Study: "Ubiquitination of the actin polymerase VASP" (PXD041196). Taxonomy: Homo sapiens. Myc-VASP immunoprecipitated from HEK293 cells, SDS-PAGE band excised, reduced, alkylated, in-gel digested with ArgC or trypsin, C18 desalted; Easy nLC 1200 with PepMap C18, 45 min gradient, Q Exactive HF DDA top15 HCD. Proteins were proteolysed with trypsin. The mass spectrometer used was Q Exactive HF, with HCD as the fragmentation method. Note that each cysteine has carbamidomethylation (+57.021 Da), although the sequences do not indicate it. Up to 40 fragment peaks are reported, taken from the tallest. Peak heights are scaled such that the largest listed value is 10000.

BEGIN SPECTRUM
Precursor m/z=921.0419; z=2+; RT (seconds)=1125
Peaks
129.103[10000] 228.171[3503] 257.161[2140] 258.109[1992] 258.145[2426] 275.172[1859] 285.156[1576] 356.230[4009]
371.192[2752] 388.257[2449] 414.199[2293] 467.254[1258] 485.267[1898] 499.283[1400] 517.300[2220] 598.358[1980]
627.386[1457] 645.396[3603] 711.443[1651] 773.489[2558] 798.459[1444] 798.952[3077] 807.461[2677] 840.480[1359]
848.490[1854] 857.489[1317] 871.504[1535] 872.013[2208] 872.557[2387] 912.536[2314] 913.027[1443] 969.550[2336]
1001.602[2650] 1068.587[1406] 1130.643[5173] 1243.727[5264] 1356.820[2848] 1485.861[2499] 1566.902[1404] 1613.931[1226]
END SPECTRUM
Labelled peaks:
mz,ion
275.17,y2
388.26,y3
517.30,y4
645.40,y5
773.49,y6
872.56,y7
1001.60,y8
1130.64,y9
1243.73,y10
1356.82,y11
1485.86,y12
1613.93,y13
807.46,y13++
871.50,y14++
228.17,b2
356.23,b3
485.27,b4
598.36,b5
711.44,b6
840.48,b7
1068.59,b9
1566.90,b13
129.10,y1-H2O
257.16,y2-H2O
258.15,y2-NH3
499.28,y4-H2O
627.39,y5-H2O
798.46,y13-H2O++
798.95,y13-NH3++
912.54,precursor-NH3++
258.11,int. QE
371.19,int. QEL
872.01,y14++ 13C
Candidate sequences:
1) VKQELLEEVKKELQK, probability 99%
PTMs: none
Formula: C82H145N21O26
Monoisotopic mass: 1840.0670 Da
Error: +1.2 ppm
Matched intensity: 88%
Bonds covered: 13 of 14
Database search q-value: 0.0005
Measured neutral mass: 1840.069 Da